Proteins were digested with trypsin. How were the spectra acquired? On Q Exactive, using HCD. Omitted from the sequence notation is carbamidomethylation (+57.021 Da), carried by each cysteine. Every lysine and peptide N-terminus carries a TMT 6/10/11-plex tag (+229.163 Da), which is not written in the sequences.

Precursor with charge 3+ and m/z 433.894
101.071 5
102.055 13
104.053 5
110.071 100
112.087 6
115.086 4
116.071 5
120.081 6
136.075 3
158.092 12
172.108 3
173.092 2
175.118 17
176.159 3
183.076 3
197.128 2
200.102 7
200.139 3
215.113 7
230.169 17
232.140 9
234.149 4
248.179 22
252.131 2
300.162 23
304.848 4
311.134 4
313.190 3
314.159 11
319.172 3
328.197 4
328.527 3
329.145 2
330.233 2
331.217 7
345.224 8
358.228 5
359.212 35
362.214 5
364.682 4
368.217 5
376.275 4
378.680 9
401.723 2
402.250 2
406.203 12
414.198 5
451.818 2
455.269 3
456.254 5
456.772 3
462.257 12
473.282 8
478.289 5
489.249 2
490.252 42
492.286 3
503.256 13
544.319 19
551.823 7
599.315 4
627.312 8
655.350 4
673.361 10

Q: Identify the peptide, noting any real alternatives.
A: EMHEAQLGR (confident, 99%)

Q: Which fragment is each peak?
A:
* 101.071 = imm Q
* 102.055 = imm E
* 104.053 = imm M
* 110.071 = imm H
* 112.087 = imm R-NH3
* 158.092 = y1-NH3
* 172.108 = internal AQ-CO
* 175.118 = y1
* 200.102 = internal AQ
* 215.113 = y2-NH3
* 230.169 = tag ion
* 232.140 = y2
* 311.134 = internal EAQ-H2O
* 314.159 = b3²⁺
* 328.197 = y3-NH3
* 329.145 = internal EAQ
* 331.217 = a1
* 345.224 = y3
* 359.212 = b1
* 378.680 = b4²⁺
* 414.198 = b5²⁺
* 455.269 = y4-H2O
* 456.254 = y4-NH3
* 462.257 = a2
* 473.282 = y4
* 490.252 = b2
* 544.319 = y5
* 599.315 = a3
* 627.312 = b3
* 655.350 = y6-H2O
* 673.361 = y6

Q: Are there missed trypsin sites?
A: Missed cleavages: none.

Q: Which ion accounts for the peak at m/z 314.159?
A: m/z 314.159 = b3²⁺; the first 3 residues (EMH), charge 2+.